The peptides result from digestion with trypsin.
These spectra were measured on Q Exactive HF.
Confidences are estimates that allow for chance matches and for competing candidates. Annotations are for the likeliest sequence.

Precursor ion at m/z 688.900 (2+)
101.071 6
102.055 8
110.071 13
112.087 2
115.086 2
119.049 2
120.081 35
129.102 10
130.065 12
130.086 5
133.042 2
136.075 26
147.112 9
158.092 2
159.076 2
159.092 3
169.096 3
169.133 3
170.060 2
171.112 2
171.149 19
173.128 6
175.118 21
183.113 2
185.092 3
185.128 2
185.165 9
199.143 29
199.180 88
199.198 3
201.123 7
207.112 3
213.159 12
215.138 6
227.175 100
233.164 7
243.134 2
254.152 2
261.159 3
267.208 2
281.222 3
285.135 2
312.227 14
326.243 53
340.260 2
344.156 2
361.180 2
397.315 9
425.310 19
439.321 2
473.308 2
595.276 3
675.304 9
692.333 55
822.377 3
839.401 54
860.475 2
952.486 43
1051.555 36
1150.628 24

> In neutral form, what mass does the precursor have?
1375.785 Da. Working: subtract the proton mass 1.00728 from the m/z, then multiply by 2.

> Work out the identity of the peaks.
ion	m/z
b2+	227.175
a2+	199.180
y6+	692.333
y7+	839.401
b3+	326.243
y8+	952.486
y9+	1051.555
F immonium	120.081
int(VV)	199.143
y10+	1150.628
y1+	175.118
int(VV-CO)	171.149
b4+	425.310
int(IVV)	312.227
int(IV)	213.159
y6-NH3+	675.304
int(IV-CO)	185.165
a4+	397.315
E immonium	102.055
int(IF-CO)	233.164
int(IF)	261.159
y7-NH3+	822.377
int(PS)	185.092
y5+	595.276
y1-NH3+	158.092
y3+	361.180
y3-NH3+	344.156
R-NH3 immonium	112.087

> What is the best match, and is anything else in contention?
LIVVIFPSFGER
Posterior probability: 0.99
Other candidates: nothing close

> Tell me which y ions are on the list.
y1, y3, y5, y6, y7, y8, y9 and y10.